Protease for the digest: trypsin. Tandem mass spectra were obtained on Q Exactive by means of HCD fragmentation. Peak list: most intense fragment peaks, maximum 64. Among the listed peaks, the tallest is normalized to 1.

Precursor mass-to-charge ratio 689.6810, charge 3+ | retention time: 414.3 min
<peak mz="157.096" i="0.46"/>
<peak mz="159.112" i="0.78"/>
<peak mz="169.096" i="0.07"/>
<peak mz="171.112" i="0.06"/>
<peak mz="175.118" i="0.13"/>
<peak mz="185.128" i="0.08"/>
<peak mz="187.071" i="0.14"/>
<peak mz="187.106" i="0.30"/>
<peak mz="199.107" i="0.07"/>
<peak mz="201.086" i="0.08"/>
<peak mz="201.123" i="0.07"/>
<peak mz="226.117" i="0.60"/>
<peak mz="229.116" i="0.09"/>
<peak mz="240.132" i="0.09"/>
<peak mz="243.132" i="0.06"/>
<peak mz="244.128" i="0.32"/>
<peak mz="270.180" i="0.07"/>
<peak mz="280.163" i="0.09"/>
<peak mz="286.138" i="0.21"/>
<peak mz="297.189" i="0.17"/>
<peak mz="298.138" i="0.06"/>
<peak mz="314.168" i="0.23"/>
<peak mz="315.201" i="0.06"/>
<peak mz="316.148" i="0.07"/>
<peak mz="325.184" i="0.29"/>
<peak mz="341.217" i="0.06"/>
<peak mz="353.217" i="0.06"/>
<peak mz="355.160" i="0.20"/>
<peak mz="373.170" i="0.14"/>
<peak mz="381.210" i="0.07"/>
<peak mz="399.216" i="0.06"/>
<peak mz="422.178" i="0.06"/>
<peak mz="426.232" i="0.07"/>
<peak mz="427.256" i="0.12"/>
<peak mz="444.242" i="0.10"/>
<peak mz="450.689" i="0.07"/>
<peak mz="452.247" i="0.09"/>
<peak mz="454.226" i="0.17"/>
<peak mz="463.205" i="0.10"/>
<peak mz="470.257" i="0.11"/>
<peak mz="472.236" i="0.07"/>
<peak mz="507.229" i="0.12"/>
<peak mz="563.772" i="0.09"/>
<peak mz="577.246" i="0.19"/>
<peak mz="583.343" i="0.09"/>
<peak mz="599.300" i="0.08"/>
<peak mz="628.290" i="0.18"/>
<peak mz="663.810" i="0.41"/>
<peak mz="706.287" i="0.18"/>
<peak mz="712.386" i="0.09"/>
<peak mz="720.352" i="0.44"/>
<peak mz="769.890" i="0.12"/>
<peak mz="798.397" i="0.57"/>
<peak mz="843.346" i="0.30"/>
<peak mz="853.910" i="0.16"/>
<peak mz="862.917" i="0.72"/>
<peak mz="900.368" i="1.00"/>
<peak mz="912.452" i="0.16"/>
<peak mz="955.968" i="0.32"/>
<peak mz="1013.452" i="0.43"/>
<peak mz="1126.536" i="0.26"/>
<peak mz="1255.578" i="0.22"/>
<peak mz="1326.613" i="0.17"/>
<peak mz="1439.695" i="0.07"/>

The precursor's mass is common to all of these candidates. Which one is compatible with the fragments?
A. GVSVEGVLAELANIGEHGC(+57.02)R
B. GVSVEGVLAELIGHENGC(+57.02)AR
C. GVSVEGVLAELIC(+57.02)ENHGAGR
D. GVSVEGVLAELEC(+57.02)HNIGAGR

B.

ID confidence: confident
Annotated peaks:
157.096,b2+
159.112,VS-CO internal
169.096,VS-H2O internal
171.112,IG internal
175.118,y1+
185.128,LA internal
187.071,EG internal
187.106,VS internal
201.086,AE internal
201.123,VE-CO internal
226.117,b3-H2O+
229.116,VE internal
243.132,EL internal
244.128,b3+
270.180,GVL internal
286.138,VEG internal
298.138,SVE-H2O internal
314.168,LAE internal
316.148,SVE internal
325.184,b4-H2O+
341.217,GVLA internal
373.170,SVEG internal
422.178,y7++
444.242,a5+
450.689,y8++
454.226,b5-H2O+
463.205,y4+
472.236,b5+
507.229,y9++
563.772,y10++
577.246,y5+
628.290,y11++
663.810,y12++
706.287,y6+
720.352,y13++
769.890,y14++
798.397,y15++
843.346,y7+
853.910,y16-H2O++
862.917,y16++
900.368,y8+
912.452,y17++
955.968,y18++
1013.452,y9+
1126.536,y10+
1255.578,y11+
1326.613,y12+
1439.695,y13+